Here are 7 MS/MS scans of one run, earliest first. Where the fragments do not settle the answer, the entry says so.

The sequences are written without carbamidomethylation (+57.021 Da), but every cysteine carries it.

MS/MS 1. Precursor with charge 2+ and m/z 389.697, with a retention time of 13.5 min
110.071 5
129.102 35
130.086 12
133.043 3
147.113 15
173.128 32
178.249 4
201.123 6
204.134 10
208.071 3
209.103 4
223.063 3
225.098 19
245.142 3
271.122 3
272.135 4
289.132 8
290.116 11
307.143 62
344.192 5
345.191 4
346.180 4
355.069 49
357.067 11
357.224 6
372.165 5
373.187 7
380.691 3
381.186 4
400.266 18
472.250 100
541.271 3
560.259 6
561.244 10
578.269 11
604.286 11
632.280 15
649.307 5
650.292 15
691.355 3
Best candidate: no peptide assigned

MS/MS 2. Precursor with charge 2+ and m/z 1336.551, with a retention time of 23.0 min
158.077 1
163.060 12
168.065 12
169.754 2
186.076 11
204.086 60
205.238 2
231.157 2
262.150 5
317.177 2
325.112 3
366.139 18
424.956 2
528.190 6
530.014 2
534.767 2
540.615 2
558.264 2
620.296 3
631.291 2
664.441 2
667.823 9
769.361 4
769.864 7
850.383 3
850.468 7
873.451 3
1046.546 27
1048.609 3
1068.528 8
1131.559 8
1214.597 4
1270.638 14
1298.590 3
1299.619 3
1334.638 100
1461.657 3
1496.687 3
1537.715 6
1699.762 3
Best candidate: not identified

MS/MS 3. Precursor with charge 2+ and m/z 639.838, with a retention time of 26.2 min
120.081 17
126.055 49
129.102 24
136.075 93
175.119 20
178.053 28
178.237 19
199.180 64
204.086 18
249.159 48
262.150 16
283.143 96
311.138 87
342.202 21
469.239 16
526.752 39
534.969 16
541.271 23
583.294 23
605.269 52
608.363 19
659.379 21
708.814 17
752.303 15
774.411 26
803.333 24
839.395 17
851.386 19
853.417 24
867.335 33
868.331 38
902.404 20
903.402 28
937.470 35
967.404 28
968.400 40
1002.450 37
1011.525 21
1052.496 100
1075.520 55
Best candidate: LLDYDENIRK
P(correct): 95%
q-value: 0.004
Order taken from the database: E6-K10
What each peak is:
120.081 17 ?
126.055 49 ?
129.102 24 y(1)-18
136.075 93 imm(Y)
175.119 20 ?
178.053 28 ?
178.237 19 ?
199.180 64 a(2)
204.086 18 ?
249.159 48 ?
262.150 16 ?
283.143 96 ?
311.138 87 ?
342.202 21 b(3)
469.239 16 y(7)(2+)
526.752 39 y(8)(2+)
534.969 16 ?
541.271 23 ?
583.294 23 y(9)(2+)
605.269 52 ?
608.363 19 ?
659.379 21 y(5)
708.814 17 ?
752.303 15 ?
774.411 26 y(6)
803.333 24 ?
839.395 17 ?
851.386 19 ?
853.417 24 ?
867.335 33 ?
868.331 38 ?
902.404 20 ?
903.402 28 ?
937.470 35 y(7)
967.404 28 ?
968.400 40 ?
1002.450 37 ?
1011.525 21 ?
1052.496 100 y(8)
1075.520 55 ?

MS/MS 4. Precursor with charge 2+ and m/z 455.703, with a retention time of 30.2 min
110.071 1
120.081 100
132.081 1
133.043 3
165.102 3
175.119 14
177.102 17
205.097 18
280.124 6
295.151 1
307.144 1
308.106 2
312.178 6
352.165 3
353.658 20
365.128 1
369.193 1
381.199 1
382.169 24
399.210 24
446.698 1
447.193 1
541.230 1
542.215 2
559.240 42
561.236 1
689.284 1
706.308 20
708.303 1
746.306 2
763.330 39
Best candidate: no reliable match

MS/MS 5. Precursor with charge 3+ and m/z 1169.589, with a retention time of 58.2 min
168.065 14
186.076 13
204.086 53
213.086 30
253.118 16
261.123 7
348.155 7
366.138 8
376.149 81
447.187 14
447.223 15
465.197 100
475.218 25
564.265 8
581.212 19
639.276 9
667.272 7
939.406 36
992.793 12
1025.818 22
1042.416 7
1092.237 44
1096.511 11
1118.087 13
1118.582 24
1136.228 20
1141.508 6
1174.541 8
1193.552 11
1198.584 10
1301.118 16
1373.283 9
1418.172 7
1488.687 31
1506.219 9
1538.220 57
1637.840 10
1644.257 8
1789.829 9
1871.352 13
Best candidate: unassigned

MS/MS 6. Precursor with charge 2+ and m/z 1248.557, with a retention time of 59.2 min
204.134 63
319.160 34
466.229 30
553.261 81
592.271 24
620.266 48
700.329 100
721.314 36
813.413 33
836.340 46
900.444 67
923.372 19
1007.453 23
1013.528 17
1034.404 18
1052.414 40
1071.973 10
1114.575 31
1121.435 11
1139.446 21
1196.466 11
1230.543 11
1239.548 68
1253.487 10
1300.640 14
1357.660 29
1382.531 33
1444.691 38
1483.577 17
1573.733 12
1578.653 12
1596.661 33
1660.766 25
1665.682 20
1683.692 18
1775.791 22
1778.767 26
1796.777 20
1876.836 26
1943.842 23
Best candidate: [-17.0265]-QIEEHTDSESGGETLSIFSFDGK
P(correct): 99%
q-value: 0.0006
Order taken from the database: Q1-E3, G22-K23
What each peak is:
204.134 63 y(2)
319.160 34 y(3)
466.229 30 y(4)
553.261 81 y(5)
592.271 24 a(5)
620.266 48 b(5)
700.329 100 y(6)
721.314 36 b(6)
813.413 33 y(7)
836.340 46 b(7)
900.444 67 y(8)
923.372 19 b(8)
1007.453 23 y(19)(2+)
1013.528 17 y(9)
1034.404 18 b(9)-18
1052.414 40 b(9)
1071.973 10 y(20)(2+)
1114.575 31 y(10)
1121.435 11 b(10)-18
1139.446 21 b(10)
1196.466 11 b(11)
1230.543 11 ?
1239.548 68 p-18(2+)
1253.487 10 b(12)
1300.640 14 y(12)
1357.660 29 y(13)
1382.531 33 b(13)
1444.691 38 y(14)
1483.577 17 b(14)
1573.733 12 y(15)
1578.653 12 b(15)-18
1596.661 33 b(15)
1660.766 25 y(16)
1665.682 20 b(16)-18
1683.692 18 b(16)
1775.791 22 y(17)
1778.767 26 b(17)-18
1796.777 20 b(17)
1876.836 26 y(18)
1943.842 23 b(18)

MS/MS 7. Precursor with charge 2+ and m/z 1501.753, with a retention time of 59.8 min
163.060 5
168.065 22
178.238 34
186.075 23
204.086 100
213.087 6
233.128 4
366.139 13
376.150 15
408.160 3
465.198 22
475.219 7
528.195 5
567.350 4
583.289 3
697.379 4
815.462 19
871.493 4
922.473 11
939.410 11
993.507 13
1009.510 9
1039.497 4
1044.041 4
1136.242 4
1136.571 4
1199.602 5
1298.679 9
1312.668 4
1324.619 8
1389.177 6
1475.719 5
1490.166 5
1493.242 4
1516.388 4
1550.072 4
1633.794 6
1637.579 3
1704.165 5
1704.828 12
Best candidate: LLKPDSSNWSAVAGTYGYVAPELAYAMK
P(correct): 90%
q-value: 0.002
Order taken from the database: L1-K3, P4-D5, S6-A11, G14-T15, G17-V19, P21-L23, A24-K28
What each peak is:
163.060 5 ?
168.065 22 ?
178.238 34 ?
186.075 23 ?
204.086 100 ?
213.087 6 ?
233.128 4 ?
366.139 13 ?
376.150 15 ?
408.160 3 ?
465.198 22 ?
475.219 7 ?
528.195 5 ?
567.350 4 b(5)
583.289 3 y(5)
697.379 4 ?
815.462 19 ?
871.493 4 ?
922.473 11 y(8)
939.410 11 ?
993.507 13 y(9)
1009.510 9 ?
1039.497 4 ?
1044.041 4 ?
1136.242 4 ?
1136.571 4 ?
1199.602 5 b(11)
1298.679 9 b(12)
1312.668 4 y(12)
1324.619 8 y(25)(2+)
1389.177 6 ?
1475.719 5 y(13)
1490.166 5 ?
1493.242 4 p-17(2+)
1516.388 4 ?
1550.072 4 ?
1633.794 6 y(15)
1637.579 3 ?
1704.165 5 ?
1704.828 12 y(16)

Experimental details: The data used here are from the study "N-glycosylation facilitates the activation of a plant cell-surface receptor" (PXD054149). Species: Arabidopsis thaliana. MIK2-HA immunopurified from 35S::MIK2-HA seedlings with anti-HA agarose, SDS-PAGE gel band in-gel trypsin digestion; nano-LC C18 60-min gradient, Orbitrap Fusion Lumos DDA with HCD-product-dependent EThcD for glycopeptides. Recorded for this sample: material: seedlings, MIK2-HA gel band; genotype: 35S::MIK2-HA overexpression; time: 2 weeks; medium: 1/2 MS plates; extract: anti-HA immunoprecipitation, in-gel trypsin digest. Protein cleavage by trypsin. These are HCD spectra acquired on Orbitrap Fusion Lumos.